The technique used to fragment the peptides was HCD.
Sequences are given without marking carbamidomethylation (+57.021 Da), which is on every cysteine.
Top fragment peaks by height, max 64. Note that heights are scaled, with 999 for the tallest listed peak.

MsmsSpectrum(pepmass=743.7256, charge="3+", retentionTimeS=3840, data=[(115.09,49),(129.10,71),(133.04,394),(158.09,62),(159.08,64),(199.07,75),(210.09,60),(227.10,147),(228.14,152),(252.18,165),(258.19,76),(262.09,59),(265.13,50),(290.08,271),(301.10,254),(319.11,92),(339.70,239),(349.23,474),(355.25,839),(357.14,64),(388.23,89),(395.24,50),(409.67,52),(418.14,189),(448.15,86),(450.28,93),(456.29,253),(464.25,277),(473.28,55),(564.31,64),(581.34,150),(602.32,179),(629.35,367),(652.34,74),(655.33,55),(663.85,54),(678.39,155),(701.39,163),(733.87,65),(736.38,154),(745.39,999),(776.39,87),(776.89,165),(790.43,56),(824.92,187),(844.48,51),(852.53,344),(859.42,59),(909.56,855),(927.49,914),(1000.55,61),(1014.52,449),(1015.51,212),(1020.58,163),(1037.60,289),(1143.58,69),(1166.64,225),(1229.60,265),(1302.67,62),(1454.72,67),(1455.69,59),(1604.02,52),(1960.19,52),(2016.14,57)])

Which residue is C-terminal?
Arginine (R)

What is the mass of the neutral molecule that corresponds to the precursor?
2228.155 Da, i.e. (m/z − 1.00728) × 3.

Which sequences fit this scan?
LNGKPAPPPQSQSPEVEQLGR
Estimated confidence: firm

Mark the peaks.
mz,ion
473.28,y4
602.32,y5 +E
701.39,y6 +V
927.49,y8 +PE
464.25,y8^2
1014.52,y9 +S
1229.60,y11 +SQ
1454.72,y13 +PQ
776.39,y14^2 +P
824.92,y15^2 +P
228.14,b2 +LN
581.34,b6
678.39,b7 +P
339.70,b7^2
388.23,b8^2 +P
1000.55,b10 +PQ
1302.67,b13 +SQS
158.09,y1-NH3
395.24,b4-H2O
564.31,b6-NH3

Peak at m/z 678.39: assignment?
The ion b7 gives the peak at m/z 678.39; it corresponds to the first 7 residues (LNGKPAP), charge 1+.